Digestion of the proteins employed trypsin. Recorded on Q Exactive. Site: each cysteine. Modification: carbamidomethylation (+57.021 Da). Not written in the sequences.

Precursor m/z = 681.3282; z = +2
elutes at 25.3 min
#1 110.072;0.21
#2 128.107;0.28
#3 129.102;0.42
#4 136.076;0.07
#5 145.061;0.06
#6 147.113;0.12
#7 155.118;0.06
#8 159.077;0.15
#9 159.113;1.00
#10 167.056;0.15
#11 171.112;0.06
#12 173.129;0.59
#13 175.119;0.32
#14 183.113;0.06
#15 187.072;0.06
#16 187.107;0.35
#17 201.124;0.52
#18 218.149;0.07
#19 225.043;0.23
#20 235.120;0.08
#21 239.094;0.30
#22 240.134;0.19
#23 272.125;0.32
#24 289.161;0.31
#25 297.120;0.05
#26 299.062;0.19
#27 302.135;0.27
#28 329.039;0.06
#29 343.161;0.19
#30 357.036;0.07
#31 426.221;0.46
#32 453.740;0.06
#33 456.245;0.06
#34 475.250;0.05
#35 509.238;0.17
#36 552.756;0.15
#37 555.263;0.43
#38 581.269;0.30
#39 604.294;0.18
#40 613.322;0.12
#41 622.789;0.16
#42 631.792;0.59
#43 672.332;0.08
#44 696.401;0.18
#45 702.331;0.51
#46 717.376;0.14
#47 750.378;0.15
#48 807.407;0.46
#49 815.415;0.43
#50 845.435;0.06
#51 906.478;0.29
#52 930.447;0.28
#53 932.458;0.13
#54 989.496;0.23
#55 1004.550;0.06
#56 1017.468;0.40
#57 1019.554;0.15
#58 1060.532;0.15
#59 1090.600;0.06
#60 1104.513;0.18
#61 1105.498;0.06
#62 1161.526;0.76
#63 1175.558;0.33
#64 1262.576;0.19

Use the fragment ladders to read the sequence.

Taking the precursor at m/z 681.3282 with its charge of 2+, we get a neutral mass of 1360.642 Da.

y ladder from the C-terminus, baseline water + proton = 19.018:
y1 175.119: +156.101 = R
y? 289.161: +114.042 = a mass that would fit N, or G + G
y? 426.221: +137.060 = H
y? 555.263: +129.042 = E
y? 702.331: +147.068 = F
y? 815.415: +113.084 = L/I
y? 930.447: +115.032 = D
y? 1017.468: +87.021 = S
y? 1104.513: +87.045 = S
y? 1161.526: +57.013 = G
y? 1262.576: +101.050 = T
Delta (MH+ - last y): 99.07 = V

Putting the steps together: VTGSSDLFEH{114.042}R. This is not a full sequence. L = Leu or Ile.

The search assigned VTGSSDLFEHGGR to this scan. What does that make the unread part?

GG weighs 114.043, for the gap of 114.042.
Total: 1360.637 Da calculated, 1360.642 Da from the precursor.

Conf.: 0.99
Matched peaks:
175.119 → y1
289.161 → y3
426.221 → y4
555.263 → y5
702.331 → y6
815.415 → y7
930.447 → y8
1017.468 → y9
509.238 → y9 2+
1104.513 → y10
552.756 → y10 2+
1161.526 → y11
581.269 → y11 2+
1262.576 → y12
631.792 → y12 2+
201.124 → b2
343.161 → y6-NH3 2+
622.789 → y12-H2O 2+
183.113 → b2-H2O
240.134 → b3-H2O
173.129 → a2
145.061 → internal GS
159.077 → internal TG
110.072 → immonium H
Probably mixed in: SVDAGSQIEQEAK (2+), giving y1 147.113, b2 187.107, y2 218.149, b3 302.135, y4 475.250, y5 604.294, y6 717.376, y7 845.435, y9 989.496, y10 1060.532, y11 1175.558